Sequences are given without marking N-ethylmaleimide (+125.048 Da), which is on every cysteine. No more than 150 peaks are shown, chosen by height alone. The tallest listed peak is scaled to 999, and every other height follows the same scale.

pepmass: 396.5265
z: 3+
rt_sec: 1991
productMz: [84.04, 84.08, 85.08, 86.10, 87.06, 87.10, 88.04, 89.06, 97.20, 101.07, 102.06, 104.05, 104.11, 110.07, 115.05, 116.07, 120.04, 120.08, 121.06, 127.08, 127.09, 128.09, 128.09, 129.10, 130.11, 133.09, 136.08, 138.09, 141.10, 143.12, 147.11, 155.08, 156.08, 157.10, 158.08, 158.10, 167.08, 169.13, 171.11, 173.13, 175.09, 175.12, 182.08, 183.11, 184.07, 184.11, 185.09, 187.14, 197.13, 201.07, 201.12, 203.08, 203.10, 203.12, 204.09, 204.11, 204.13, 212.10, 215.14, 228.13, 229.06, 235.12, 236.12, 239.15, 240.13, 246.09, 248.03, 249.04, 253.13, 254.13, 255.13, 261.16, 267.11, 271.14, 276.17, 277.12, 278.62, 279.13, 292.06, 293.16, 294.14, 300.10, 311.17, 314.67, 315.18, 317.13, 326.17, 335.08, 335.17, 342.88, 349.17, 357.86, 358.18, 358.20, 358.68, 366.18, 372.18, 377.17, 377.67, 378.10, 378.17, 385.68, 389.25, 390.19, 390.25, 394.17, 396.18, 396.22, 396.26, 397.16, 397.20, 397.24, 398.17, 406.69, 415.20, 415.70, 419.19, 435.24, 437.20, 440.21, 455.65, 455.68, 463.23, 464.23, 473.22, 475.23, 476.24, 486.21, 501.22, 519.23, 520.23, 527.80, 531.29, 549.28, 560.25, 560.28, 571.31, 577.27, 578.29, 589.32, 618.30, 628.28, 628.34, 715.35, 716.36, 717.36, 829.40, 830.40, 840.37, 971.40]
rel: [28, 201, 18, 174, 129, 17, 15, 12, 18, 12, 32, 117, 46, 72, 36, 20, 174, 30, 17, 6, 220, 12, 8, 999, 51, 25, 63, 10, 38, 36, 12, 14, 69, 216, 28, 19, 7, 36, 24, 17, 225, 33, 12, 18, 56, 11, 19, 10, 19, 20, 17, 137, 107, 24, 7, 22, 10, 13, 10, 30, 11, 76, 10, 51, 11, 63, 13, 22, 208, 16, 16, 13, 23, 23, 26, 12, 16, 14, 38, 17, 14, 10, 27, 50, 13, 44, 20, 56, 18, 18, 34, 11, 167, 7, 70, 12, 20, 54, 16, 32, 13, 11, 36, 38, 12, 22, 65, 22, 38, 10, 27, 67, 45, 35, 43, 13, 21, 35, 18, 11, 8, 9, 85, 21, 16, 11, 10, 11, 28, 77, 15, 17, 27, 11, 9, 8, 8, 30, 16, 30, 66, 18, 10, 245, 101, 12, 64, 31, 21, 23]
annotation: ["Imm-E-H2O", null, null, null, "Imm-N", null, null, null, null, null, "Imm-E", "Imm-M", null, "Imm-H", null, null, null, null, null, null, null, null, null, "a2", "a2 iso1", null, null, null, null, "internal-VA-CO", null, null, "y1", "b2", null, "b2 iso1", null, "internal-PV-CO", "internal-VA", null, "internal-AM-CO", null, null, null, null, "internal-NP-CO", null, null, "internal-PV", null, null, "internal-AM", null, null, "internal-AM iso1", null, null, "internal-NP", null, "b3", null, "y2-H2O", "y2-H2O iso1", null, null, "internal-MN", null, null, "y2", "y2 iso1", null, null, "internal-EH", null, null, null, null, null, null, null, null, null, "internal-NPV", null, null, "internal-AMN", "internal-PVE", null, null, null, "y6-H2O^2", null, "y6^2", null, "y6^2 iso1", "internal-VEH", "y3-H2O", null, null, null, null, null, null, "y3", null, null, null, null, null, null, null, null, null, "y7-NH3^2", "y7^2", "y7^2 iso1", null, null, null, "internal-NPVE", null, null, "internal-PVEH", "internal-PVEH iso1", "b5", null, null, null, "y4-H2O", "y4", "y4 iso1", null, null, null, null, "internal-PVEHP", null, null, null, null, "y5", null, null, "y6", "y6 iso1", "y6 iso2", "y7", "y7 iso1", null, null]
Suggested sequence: GVAMNPVEHPH [confident]
PTMs: none | Formula: C51H78N16O15S | Monoisotopic mass: 1186.5553 Da | Share of listed intensity explained: 58% | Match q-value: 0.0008 | Protein match: Large ribosomal subunit protein uL2 (rpl-8, Q9XVF7) | Position in protein: 201-211 | Organism: Caenorhabditis elegans | Precursor neutral mass: 1186.558 Da | Cleavage: one end was not made by the enzyme | Stretches of unproven order: G1-V2

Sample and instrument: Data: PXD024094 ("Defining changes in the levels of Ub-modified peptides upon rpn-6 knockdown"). The sample is from Caenorhabditis elegans. Recorded for this sample: material: whole worms; genotype: wild type; time: day 5 of adulthood; extract: diGly (K-ε-GG) peptide enrichment; treatment: rpn-6 RNAi. Proteolysis: trypsin. Fragmentation by HCD; spectra measured on Q Exactive HF.